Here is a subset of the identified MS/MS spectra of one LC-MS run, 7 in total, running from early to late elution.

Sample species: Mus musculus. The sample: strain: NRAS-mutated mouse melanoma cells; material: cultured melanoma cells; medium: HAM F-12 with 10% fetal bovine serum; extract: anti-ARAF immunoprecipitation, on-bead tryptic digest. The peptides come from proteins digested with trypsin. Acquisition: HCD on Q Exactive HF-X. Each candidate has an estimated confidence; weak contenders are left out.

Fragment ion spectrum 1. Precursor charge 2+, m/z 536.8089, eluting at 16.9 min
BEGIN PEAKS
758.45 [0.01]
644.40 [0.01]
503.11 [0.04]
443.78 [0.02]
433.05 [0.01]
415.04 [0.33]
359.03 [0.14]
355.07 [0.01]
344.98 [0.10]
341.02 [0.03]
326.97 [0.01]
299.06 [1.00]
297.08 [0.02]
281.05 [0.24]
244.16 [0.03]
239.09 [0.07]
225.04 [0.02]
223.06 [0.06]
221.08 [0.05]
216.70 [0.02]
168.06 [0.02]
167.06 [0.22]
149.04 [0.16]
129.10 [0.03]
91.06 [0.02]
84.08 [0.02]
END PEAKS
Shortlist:
* ADKNVELRK (fairly high)
Calculated monoisotopic mass: 1071.6037 Da
Mass error: -0.4 ppm
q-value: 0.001
Species: Mus musculus
Annotation:
BEGIN PEAKS
758.45 [0.01] y6
644.40 [0.01] y5
503.11 [0.04] none
443.78 [0.02] y7 2+
433.05 [0.01] none
415.04 [0.33] none
359.03 [0.14] none
355.07 [0.01] none
344.98 [0.10] none
341.02 [0.03] none
326.97 [0.01] none
299.06 [1.00] none
297.08 [0.02] none
281.05 [0.24] none
244.16 [0.03] none
239.09 [0.07] none
225.04 [0.02] none
223.06 [0.06] none
221.08 [0.05] none
216.70 [0.02] none
168.06 [0.02] none
167.06 [0.22] none
149.04 [0.16] none
129.10 [0.03] y1-H2O
91.06 [0.02] none
84.08 [0.02] imm(K-NH3)
END PEAKS

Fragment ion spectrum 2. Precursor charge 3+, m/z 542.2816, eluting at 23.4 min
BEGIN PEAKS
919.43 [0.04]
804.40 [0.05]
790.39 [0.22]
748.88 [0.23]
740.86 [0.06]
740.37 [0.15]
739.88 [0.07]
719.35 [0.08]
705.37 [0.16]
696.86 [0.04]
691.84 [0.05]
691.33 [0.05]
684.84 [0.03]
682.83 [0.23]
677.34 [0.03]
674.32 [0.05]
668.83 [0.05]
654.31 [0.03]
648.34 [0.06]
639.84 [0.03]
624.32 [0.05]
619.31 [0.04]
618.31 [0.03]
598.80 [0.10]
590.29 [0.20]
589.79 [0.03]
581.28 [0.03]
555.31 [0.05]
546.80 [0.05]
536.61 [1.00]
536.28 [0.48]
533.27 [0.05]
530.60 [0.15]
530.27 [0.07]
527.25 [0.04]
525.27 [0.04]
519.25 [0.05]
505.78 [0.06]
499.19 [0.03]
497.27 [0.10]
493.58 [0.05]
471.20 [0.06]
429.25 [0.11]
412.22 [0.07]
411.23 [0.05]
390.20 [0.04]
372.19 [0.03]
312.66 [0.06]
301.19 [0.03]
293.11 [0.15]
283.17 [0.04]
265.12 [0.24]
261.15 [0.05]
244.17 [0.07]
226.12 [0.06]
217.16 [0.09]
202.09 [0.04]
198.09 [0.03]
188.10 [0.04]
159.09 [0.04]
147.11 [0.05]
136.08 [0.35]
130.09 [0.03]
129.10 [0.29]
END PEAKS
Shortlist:
* QSNWVPRRGDQGPK (high)
Calculated monoisotopic mass: 1623.8230 Da
Mass error: -0.0 ppm
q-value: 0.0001
Species: Mus musculus
Annotation:
BEGIN PEAKS
919.43 [0.04] none
804.40 [0.05] none
790.39 [0.22] none
748.88 [0.23] y13 2+
740.86 [0.06] none
740.37 [0.15] y7-NH3
739.88 [0.07] b13 2+
719.35 [0.08] none
705.37 [0.16] y12 2+
696.86 [0.04] y12-NH3 2+
691.84 [0.05] b12 2+ iso1
691.33 [0.05] b12 2+
684.84 [0.03] none
682.83 [0.23] b12-NH3 2+
677.34 [0.03] none
674.32 [0.05] none
668.83 [0.05] none
654.31 [0.03] b11-NH3 2+
648.34 [0.06] y11 2+
639.84 [0.03] y11-NH3 2+
624.32 [0.05] none
619.31 [0.04] none
618.31 [0.03] none
598.80 [0.10] b10 2+
590.29 [0.20] b10-NH3 2+
589.79 [0.03] b10-H2O 2+
581.28 [0.03] none
555.31 [0.05] y10 2+
546.80 [0.05] y10-NH3 2+
536.61 [1.00] precursor-NH3 3+
536.28 [0.48] precursor-H2O 3+
533.27 [0.05] none
530.60 [0.15] none
530.27 [0.07] none
527.25 [0.04] y5-NH3
525.27 [0.04] none
519.25 [0.05] none
505.78 [0.06] y9 2+
499.19 [0.03] b4-NH3
497.27 [0.10] y9-NH3 2+
493.58 [0.05] none
471.20 [0.06] none
429.25 [0.11] y4
412.22 [0.07] y4-NH3
411.23 [0.05] y4-H2O
390.20 [0.04] none
372.19 [0.03] none
312.66 [0.06] none
301.19 [0.03] y3
293.11 [0.15] none
283.17 [0.04] y3-H2O
265.12 [0.24] none
261.15 [0.05] none
244.17 [0.07] y2
226.12 [0.06] none
217.16 [0.09] none
202.09 [0.04] none
198.09 [0.03] b2-H2O
188.10 [0.04] a2
159.09 [0.04] imm(W)
147.11 [0.05] y1
136.08 [0.35] none
130.09 [0.03] y1-NH3
129.10 [0.29] y1-H2O
END PEAKS
Probably mixed in: YEATVEENK [z=2] - y2 261.15, b2 293.11, y3 390.20, y5 618.31, y7 790.39, y8 919.43

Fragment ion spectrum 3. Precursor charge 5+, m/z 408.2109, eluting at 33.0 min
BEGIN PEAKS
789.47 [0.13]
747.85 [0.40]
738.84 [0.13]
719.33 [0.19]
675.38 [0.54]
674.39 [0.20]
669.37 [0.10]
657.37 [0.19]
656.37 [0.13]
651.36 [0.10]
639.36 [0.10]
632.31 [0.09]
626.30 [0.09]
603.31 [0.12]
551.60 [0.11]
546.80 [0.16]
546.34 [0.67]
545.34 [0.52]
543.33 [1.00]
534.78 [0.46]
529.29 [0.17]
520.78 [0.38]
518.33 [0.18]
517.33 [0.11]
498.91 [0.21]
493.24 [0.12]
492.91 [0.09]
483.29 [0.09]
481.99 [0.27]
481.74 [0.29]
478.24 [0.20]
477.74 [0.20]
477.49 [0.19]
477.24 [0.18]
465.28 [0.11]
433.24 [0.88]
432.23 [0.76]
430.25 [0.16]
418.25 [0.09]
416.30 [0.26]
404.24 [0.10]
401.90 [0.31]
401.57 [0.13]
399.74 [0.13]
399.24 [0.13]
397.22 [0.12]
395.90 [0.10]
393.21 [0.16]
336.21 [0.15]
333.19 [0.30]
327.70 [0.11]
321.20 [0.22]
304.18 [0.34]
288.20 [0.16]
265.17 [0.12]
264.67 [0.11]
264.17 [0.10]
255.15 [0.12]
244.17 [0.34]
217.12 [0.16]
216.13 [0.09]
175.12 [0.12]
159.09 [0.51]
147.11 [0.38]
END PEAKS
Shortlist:
* IEDRGNLRNIHSSDWPK (fairly high)
Calculated monoisotopic mass: 2036.0188 Da
Mass error: -0.3 ppm
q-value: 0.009
Species: Mus musculus
Annotation:
BEGIN PEAKS
789.47 [0.13] none
747.85 [0.40] none
738.84 [0.13] none
719.33 [0.19] y6
675.38 [0.54] none
674.39 [0.20] none
669.37 [0.10] none
657.37 [0.19] none
656.37 [0.13] none
651.36 [0.10] none
639.36 [0.10] none
632.31 [0.09] y5
626.30 [0.09] none
603.31 [0.12] none
551.60 [0.11] none
546.80 [0.16] none
546.34 [0.67] none
545.34 [0.52] none
543.33 [1.00] none
534.78 [0.46] b9 2+
529.29 [0.17] none
520.78 [0.38] none
518.33 [0.18] none
517.33 [0.11] none
498.91 [0.21] none
493.24 [0.12] none
492.91 [0.09] none
483.29 [0.09] none
481.99 [0.27] none
481.74 [0.29] none
478.24 [0.20] none
477.74 [0.20] none
477.49 [0.19] none
477.24 [0.18] none
465.28 [0.11] none
433.24 [0.88] none
432.23 [0.76] none
430.25 [0.16] y3
418.25 [0.09] none
416.30 [0.26] none
404.24 [0.10] none
401.90 [0.31] none
401.57 [0.13] none
399.74 [0.13] none
399.24 [0.13] none
397.22 [0.12] none
395.90 [0.10] none
393.21 [0.16] none
336.21 [0.15] none
333.19 [0.30] none
327.70 [0.11] none
321.20 [0.22] none
304.18 [0.34] none
288.20 [0.16] none
265.17 [0.12] none
264.67 [0.11] none
264.17 [0.10] none
255.15 [0.12] none
244.17 [0.34] y2
217.12 [0.16] none
216.13 [0.09] none
175.12 [0.12] none
159.09 [0.51] imm(W)
147.11 [0.38] y1
END PEAKS
Probably mixed in: RFQLEELRK [z=3] - b2 304.18, y3 416.30, b3 432.23, y4 545.34, y5 674.39

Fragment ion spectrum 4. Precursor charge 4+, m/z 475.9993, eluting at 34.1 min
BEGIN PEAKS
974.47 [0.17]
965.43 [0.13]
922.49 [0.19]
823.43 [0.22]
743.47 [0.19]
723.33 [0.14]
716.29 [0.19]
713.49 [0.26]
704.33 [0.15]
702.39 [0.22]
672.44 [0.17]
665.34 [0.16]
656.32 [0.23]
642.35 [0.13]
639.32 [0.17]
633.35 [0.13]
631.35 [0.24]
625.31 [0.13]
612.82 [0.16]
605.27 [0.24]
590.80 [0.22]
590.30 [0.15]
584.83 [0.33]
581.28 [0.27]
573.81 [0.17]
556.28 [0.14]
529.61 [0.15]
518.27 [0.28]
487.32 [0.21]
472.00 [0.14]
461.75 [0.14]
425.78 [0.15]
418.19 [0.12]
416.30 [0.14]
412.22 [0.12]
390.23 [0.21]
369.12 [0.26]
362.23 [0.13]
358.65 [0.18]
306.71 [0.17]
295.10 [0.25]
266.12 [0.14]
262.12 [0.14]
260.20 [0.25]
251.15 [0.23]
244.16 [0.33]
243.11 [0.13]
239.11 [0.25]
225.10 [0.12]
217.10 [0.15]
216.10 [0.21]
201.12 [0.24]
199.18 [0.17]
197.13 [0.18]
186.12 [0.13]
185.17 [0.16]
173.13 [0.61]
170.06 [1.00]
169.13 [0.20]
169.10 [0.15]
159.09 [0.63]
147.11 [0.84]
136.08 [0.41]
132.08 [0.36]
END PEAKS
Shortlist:
* WESSKDPAEQAGKGVALK (fairly high)
Calculated monoisotopic mass: 1899.9690 Da
Mass error: -0.5 ppm
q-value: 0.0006
Species: Mus musculus
Annotation:
BEGIN PEAKS
974.47 [0.17] none
965.43 [0.13] none
922.49 [0.19] none
823.43 [0.22] none
743.47 [0.19] y8
723.33 [0.14] none
716.29 [0.19] b6-NH3
713.49 [0.26] none
704.33 [0.15] none
702.39 [0.22] none
672.44 [0.17] y7
665.34 [0.16] none
656.32 [0.23] none
642.35 [0.13] y13 2+
639.32 [0.17] none
633.35 [0.13] y13-H2O 2+
631.35 [0.24] none
625.31 [0.13] none
612.82 [0.16] none
605.27 [0.24] none
590.80 [0.22] none
590.30 [0.15] none
584.83 [0.33] y12 2+
581.28 [0.27] none
573.81 [0.17] none
556.28 [0.14] none
529.61 [0.15] none
518.27 [0.28] none
487.32 [0.21] y5
472.00 [0.14] none
461.75 [0.14] none
425.78 [0.15] none
418.19 [0.12] SSKD internal
416.30 [0.14] none
412.22 [0.12] KDPA internal
390.23 [0.21] y12 3+
369.12 [0.26] none
362.23 [0.13] none
358.65 [0.18] b6-NH3 2+
306.71 [0.17] none
295.10 [0.25] none
266.12 [0.14] none
262.12 [0.14] none
260.20 [0.25] y2
251.15 [0.23] none
244.16 [0.33] y5 2+
243.11 [0.13] none
239.11 [0.25] none
225.10 [0.12] none
217.10 [0.15] none
216.10 [0.21] none
201.12 [0.24] none
199.18 [0.17] none
197.13 [0.18] none
186.12 [0.13] none
185.17 [0.16] none
173.13 [0.61] none
170.06 [1.00] none
169.13 [0.20] none
169.10 [0.15] none
159.09 [0.63] imm(W)
147.11 [0.84] y1
136.08 [0.41] none
132.08 [0.36] none
END PEAKS

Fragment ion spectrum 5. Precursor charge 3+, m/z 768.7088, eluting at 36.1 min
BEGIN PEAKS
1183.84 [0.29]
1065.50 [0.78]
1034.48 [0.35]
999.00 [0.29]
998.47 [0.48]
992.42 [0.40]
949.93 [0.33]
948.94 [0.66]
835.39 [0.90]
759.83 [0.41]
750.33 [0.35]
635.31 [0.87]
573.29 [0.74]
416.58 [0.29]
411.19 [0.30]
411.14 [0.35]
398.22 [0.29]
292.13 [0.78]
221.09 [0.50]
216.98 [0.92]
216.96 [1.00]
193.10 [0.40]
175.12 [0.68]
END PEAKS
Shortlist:
* GYAVGAQPRPSANREDFSPER (fairly high)
Calculated monoisotopic mass: 2303.1043 Da
Mass error: +0.1 ppm
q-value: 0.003
Species: Mus musculus
Annotation:
BEGIN PEAKS
1183.84 [0.29] none
1065.50 [0.78] b20 2+
1034.48 [0.35] none
999.00 [0.29] none
998.47 [0.48] y18-NH3 2+
992.42 [0.40] none
949.93 [0.33] none
948.94 [0.66] y17-NH3 2+
835.39 [0.90] b16 2+
759.83 [0.41] none
750.33 [0.35] none
635.31 [0.87] y5
573.29 [0.74] none
416.58 [0.29] none
411.19 [0.30] none
411.14 [0.35] none
398.22 [0.29] none
292.13 [0.78] b3
221.09 [0.50] b2
216.98 [0.92] none
216.96 [1.00] none
193.10 [0.40] a2
175.12 [0.68] y1
END PEAKS

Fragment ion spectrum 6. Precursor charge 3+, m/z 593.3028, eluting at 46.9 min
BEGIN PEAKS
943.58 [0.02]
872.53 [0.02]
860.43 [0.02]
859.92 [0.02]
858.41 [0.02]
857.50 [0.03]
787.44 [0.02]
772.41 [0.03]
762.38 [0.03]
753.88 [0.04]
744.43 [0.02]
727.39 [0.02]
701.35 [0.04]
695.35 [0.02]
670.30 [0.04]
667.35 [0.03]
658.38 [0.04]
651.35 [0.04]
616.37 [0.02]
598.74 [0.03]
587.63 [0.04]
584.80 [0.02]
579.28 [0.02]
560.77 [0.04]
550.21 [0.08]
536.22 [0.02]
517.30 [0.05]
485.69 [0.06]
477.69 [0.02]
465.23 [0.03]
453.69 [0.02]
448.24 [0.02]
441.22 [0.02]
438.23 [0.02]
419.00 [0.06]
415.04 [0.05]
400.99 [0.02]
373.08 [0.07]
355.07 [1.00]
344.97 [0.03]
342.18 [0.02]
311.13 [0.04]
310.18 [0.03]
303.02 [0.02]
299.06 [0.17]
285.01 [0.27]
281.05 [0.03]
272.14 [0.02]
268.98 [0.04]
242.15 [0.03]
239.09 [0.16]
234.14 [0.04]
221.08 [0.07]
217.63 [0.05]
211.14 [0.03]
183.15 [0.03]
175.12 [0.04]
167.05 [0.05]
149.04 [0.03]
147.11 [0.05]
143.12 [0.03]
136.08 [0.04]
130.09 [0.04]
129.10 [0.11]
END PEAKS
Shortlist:
* RDNRVAYMNPIAMAR (fairly high)
Calculated monoisotopic mass: 1776.8876 Da
Mass error: -0.6 ppm
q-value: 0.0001
Species: Mus musculus
Annotation:
BEGIN PEAKS
943.58 [0.02] none
872.53 [0.02] none
860.43 [0.02] none
859.92 [0.02] none
858.41 [0.02] b7-NH3
857.50 [0.03] none
787.44 [0.02] none
772.41 [0.03] y7
762.38 [0.03] none
753.88 [0.04] y13 2+
744.43 [0.02] none
727.39 [0.02] none
701.35 [0.04] b12 2+
695.35 [0.02] b6-NH3
670.30 [0.04] none
667.35 [0.03] none
658.38 [0.04] y6
651.35 [0.04] none
616.37 [0.02] none
598.74 [0.03] none
587.63 [0.04] precursor-NH3 3+
584.80 [0.02] none
579.28 [0.02] none
560.77 [0.04] b9 2+
550.21 [0.08] none
536.22 [0.02] none
517.30 [0.05] none
485.69 [0.06] none
477.69 [0.02] none
465.23 [0.03] none
453.69 [0.02] none
448.24 [0.02] y4
441.22 [0.02] none
438.23 [0.02] b7 2+
419.00 [0.06] none
415.04 [0.05] none
400.99 [0.02] none
373.08 [0.07] none
355.07 [1.00] none
344.97 [0.03] none
342.18 [0.02] none
311.13 [0.04] none
310.18 [0.03] none
303.02 [0.02] none
299.06 [0.17] none
285.01 [0.27] none
281.05 [0.03] none
272.14 [0.02] b2
268.98 [0.04] none
242.15 [0.03] none
239.09 [0.16] none
234.14 [0.04] none
221.08 [0.07] none
217.63 [0.05] none
211.14 [0.03] none
183.15 [0.03] none
175.12 [0.04] y1
167.05 [0.05] none
149.04 [0.03] none
147.11 [0.05] none
143.12 [0.03] none
136.08 [0.04] imm(Y)
130.09 [0.04] none
129.10 [0.11] none
END PEAKS

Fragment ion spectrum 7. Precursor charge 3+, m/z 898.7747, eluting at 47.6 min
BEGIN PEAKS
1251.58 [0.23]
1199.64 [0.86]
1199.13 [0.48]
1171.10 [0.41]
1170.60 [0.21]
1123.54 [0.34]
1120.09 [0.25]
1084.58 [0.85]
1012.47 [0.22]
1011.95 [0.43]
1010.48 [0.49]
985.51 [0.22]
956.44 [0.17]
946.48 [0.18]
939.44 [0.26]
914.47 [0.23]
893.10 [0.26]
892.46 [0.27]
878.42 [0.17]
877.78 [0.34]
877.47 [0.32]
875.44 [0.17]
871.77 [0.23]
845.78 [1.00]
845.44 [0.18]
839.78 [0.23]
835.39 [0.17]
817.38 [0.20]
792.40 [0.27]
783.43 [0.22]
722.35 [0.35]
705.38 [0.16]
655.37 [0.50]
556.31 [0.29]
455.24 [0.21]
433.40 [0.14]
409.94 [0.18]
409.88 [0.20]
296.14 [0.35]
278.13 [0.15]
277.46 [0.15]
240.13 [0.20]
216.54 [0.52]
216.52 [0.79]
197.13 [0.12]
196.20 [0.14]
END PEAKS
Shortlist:
* KENALVQMADGSQAQLAM(ox)SHLNGHK (fairly high)
Calculated monoisotopic mass: 2693.3014 Da
Mass error: +0.3 ppm
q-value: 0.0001
Species: Mus musculus
Annotation:
BEGIN PEAKS
1251.58 [0.23] none
1199.64 [0.86] none
1199.13 [0.48] none
1171.10 [0.41] none
1170.60 [0.21] none
1123.54 [0.34] none
1120.09 [0.25] none
1084.58 [0.85] none
1012.47 [0.22] none
1011.95 [0.43] y19-NH3 2+
1010.48 [0.49] y9
985.51 [0.22] b9
956.44 [0.17] y18 2+
946.48 [0.18] y9-CH4SO
939.44 [0.26] y8
914.47 [0.23] b8
893.10 [0.26] precursor-NH3 3+
892.46 [0.27] none
878.42 [0.17] b17 2+
877.78 [0.34] none
877.47 [0.32] none
875.44 [0.17] y8-CH4SO
871.77 [0.23] none
845.78 [1.00] none
845.44 [0.18] none
839.78 [0.23] none
835.39 [0.17] none
817.38 [0.20] none
792.40 [0.27] y7
783.43 [0.22] b7
722.35 [0.35] b14 2+
705.38 [0.16] y6
655.37 [0.50] b6
556.31 [0.29] b5
455.24 [0.21] y4
433.40 [0.14] none
409.94 [0.18] none
409.88 [0.20] none
296.14 [0.35] none
278.13 [0.15] none
277.46 [0.15] none
240.13 [0.20] b2-H2O
216.54 [0.52] none
216.52 [0.79] none
197.13 [0.12] none
196.20 [0.14] none
END PEAKS